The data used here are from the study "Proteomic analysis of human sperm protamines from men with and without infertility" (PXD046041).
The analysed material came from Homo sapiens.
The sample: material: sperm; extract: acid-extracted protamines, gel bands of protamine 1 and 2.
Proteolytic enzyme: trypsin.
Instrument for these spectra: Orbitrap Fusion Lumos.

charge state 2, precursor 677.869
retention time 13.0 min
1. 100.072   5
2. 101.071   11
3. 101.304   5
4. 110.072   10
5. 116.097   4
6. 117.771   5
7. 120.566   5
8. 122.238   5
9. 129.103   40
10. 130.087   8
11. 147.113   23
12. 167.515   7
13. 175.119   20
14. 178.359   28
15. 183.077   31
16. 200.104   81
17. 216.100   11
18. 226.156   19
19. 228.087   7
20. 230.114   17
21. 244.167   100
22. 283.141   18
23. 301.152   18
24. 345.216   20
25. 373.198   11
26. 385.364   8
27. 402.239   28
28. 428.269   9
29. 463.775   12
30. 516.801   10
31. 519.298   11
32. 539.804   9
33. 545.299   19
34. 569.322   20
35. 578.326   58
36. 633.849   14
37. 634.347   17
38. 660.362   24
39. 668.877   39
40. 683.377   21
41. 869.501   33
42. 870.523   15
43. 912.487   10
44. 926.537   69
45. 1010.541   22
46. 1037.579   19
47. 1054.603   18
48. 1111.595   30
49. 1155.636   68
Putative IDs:
1. AQTQGPVKAETPK	very high, 99%
PTMs: none | Calculated monoisotopic mass: 1353.7252 Da | Species: Homo sapiens | Measured neutral mass: 1353.723 Da | Residues the ladder does not order: A1-Q2, P6-K8, A9-E10
Assignments: y2 = 244.167, b2 = 200.104, y9 = 926.537, y11 = 1155.636, y11 2+ = 578.326, y1-H2O = 129.103, precursor-H2O 2+ = 668.877, y8 = 869.501, b2-NH3 = 183.077, b11 = 1111.595, y1 = 147.113, b10 = 1010.541, y11-H2O 2+ = 569.322, y3 = 345.216, y5 = 545.299, y2-H2O = 226.156, y10-NH3 = 1037.579, b3 = 301.152, y10 = 1054.603, b3-H2O = 283.141, int. QT = 230.114, y12-NH3 2+ M+1 = 634.347, y12-NH3 2+ = 633.849, y9 2+ = 463.775, y10-NH3 2+ = 519.298, imm(Q) = 101.071, y1-NH3 = 130.087